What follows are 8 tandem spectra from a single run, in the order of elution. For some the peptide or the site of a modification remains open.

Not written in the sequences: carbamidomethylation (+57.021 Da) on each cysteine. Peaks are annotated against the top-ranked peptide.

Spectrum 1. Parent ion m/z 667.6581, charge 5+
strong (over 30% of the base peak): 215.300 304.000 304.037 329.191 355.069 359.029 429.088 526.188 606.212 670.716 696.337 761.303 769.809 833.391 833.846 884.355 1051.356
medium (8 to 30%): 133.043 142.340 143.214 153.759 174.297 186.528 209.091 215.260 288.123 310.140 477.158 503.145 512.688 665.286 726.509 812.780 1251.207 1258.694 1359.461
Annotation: no assignments
Top candidate: no reliable match

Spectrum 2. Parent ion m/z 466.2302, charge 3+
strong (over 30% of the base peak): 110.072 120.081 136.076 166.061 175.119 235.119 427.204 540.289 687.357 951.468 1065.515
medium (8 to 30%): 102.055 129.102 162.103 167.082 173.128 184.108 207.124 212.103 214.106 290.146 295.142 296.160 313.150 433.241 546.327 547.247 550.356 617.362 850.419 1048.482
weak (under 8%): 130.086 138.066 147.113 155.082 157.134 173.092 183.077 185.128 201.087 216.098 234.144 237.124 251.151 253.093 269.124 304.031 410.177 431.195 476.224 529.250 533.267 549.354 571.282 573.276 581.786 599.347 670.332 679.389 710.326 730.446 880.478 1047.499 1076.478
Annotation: no assignments
Top candidate: unknown

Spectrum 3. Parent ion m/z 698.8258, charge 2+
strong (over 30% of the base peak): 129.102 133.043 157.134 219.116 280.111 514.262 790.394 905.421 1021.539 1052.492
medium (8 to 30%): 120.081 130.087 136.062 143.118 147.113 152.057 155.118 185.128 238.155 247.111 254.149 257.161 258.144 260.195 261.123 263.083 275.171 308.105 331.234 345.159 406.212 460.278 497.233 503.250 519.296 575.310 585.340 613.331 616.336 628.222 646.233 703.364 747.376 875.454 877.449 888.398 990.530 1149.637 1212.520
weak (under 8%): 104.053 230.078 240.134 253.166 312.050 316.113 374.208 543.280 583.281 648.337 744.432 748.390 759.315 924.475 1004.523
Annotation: no assignments
Top candidate: no reliable match

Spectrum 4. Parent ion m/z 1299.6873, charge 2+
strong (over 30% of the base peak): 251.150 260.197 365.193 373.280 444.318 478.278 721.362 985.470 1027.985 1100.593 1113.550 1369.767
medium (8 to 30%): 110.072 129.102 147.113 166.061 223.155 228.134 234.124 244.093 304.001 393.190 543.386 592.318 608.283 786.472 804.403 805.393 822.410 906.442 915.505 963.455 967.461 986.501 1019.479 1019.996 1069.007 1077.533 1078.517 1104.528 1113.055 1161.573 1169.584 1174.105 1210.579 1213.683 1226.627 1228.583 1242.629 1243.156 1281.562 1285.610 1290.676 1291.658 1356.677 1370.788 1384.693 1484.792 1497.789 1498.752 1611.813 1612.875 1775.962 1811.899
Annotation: no assignments
Top candidate: no confident match

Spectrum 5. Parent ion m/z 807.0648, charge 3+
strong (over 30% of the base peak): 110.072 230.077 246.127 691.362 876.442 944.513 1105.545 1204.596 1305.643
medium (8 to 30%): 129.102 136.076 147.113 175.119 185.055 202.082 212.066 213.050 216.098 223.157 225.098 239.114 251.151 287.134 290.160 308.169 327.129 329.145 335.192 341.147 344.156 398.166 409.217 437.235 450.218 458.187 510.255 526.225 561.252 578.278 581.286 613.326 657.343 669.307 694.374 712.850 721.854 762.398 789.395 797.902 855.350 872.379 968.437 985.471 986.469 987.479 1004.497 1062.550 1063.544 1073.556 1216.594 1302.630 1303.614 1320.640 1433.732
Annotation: no assignments
Top candidate: not identified

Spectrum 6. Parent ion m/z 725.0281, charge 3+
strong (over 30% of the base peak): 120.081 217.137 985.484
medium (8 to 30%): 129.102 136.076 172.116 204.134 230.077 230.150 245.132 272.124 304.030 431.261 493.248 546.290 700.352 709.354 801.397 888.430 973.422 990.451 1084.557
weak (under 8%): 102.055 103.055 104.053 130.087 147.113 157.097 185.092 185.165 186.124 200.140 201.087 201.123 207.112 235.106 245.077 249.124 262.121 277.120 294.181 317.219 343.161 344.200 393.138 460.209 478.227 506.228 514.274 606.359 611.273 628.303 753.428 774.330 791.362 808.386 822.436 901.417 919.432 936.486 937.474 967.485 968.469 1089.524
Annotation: y5 at 514.274, y6 +W at 700.352, y7 +T at 801.397, y8 +S at 888.430, y9 +P at 985.484, y9++ at 493.248, y10 +V at 1084.557, y5-NH3++ at 249.124, y9-H2O at 967.485, y9-NH3 at 968.469, imm E at 102.055, imm Y at 136.076
Top candidate: NGVIENYQAVVPSTWNAGPR as its M+1 isotope
ID confidence: highly likely

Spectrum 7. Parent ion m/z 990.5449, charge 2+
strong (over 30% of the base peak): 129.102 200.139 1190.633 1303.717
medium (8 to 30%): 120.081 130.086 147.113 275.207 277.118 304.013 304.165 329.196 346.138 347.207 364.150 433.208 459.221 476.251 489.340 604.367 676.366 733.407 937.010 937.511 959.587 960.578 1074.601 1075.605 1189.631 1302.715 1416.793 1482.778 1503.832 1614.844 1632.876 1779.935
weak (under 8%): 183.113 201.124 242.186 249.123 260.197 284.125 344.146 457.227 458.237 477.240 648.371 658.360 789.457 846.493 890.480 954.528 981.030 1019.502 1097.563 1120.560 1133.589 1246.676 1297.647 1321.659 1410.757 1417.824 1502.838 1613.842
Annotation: no assignments
Top candidate: none found

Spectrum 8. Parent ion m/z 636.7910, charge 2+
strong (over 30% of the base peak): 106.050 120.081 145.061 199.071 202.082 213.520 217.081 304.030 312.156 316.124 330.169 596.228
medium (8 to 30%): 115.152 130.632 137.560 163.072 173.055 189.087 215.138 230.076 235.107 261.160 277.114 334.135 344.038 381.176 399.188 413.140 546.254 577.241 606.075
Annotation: no assignments
Top candidate: unidentified

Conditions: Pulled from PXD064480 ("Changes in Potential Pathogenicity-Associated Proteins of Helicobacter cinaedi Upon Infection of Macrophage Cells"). Species: Helicobacter cinaedi CCUG 18818 = ATCC BAA-847. Cleavage enzyme: trypsin. The measurements were made on Q Exactive HF.